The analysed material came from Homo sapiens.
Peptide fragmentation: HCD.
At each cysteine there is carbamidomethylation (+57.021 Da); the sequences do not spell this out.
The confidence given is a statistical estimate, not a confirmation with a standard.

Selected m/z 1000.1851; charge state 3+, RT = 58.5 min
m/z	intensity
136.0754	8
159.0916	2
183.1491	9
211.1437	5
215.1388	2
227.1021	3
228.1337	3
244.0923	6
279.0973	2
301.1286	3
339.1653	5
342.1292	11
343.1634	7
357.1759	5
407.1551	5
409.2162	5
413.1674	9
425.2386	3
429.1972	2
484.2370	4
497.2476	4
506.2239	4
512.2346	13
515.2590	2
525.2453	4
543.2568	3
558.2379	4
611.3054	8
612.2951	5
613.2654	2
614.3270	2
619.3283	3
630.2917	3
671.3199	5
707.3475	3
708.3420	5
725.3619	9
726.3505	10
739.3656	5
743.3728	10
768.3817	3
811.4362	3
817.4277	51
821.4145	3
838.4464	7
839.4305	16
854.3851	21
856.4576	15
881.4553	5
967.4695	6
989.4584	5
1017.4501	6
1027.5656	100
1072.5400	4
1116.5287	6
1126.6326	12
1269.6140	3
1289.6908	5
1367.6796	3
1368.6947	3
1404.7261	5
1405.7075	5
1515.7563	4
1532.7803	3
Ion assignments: 619.3283 is y5; 817.4277 is y7 +PT; 409.2162 is y7++; 1027.5656 is y9 +PI; 1126.6326 is y10 +V; 1289.6908 is y11 +Y; 1404.7261 is y12 +D; 1532.7803 is y13 +Q; 881.4553 is y23+++; 357.1759 is b3 +ELN; 543.2568 is b4 +W; 630.2917 is b5 +S; 743.3728 is b6 +L; 856.4576 is b7 +L; 1367.6796 is b12; 1515.7563 is y13-NH3; 339.1653 is b3-H2O; 525.2453 is b4-H2O; 613.2654 is b5-NH3; 725.3619 is b6-H2O; 726.3505 is b6-NH3; 838.4464 is b7-H2O; 839.4305 is b7-NH3; 215.1388 is a2; 515.2590 is a4; 183.1491 is internal LP-CO; 211.1437 is internal LP; 227.1021 is internal PE; 228.1337 is internal LN; 244.0923 is internal QD; 279.0973 is internal DY; 301.1286 is internal NW; 342.1292 is internal PED; 343.1634 is internal VQD; 407.1551 is internal QDY; 413.1674 is internal PEDA; 429.1972 is internal PTTE; 506.2239 is internal VQDY; 512.2346 is internal PEDAV; 558.2379 is internal PTTEE; 611.3054 is internal PEDAVV; 671.3199 is internal PTTEEL; 136.0754 is immonium Y; 159.0916 is immonium W; 1368.6947 is b12 isotope
Best match: ELNWSLLPEDAVVQDYVPIPTTEELK (prob. 99%)
Modifications: none; Chemical formula: C137H212N30O45; Precursor error: +3.7 ppm; Share of listed intensity explained: 81%; Organism: Homo sapiens; Neutral mass: 2997.533 Da; Order not shown by the fragments: E1-N3, P8-V12, P18-I19, P20-T21, T22-K26